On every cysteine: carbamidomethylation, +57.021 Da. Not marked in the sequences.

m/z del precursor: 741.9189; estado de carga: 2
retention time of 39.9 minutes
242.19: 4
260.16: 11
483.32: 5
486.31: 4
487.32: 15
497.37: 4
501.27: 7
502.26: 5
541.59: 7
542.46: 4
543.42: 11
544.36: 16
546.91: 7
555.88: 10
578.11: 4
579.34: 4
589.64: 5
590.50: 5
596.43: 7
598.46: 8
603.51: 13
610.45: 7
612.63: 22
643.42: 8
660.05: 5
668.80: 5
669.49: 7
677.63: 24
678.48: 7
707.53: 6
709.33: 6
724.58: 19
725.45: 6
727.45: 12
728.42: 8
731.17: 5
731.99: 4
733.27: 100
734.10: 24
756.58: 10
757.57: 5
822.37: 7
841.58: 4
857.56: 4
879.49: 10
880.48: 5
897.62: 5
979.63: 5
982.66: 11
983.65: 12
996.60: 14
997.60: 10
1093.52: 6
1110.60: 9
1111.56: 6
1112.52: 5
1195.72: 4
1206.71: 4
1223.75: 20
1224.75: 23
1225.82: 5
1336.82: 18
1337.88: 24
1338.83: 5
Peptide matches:
1) EQSRPELGVNLLK [99%]
Modifications: none | Theoretical neutral mass: 1481.8202 Da | Precursor error: +2.1 ppm | Cleavages seen: 10 of 12 | Taxon: Cutibacterium granulosum | Observed mass: 1481.823 Da | Order not shown by the fragments: Q2-R4
Fragment annotation:
242.19: y2-H2O+
260.16: y2+
483.32: b4-H2O+
487.32: y4+
501.27: b4+
555.88: b10++
598.46: b5+
612.63: b11++
643.42: y6+
677.63: y12++
709.33: b6-H2O+
727.45: b6+
733.27: parent-H2O++
756.58: y7+
757.57: y7+ isotope
879.49: b8-H2O+
897.62: b8+
979.63: b9-NH3+
982.66: y9+
996.60: b9+
997.60: b9+ isotope
1093.52: b10-NH3+
1110.60: b10+
1111.56: b10+ isotope
1195.72: a11+
1206.71: b11-NH3+
1223.75: b11+
1336.82: b12+

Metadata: The biological material was derived from Cutibacterium granulosum DSM 20700. The digestion used trypsin. Tandem mass spectra were obtained on Orbitrap Fusion Lumos by means of CID fragmentation. Fragment m/z values are accurate only to about 0.5.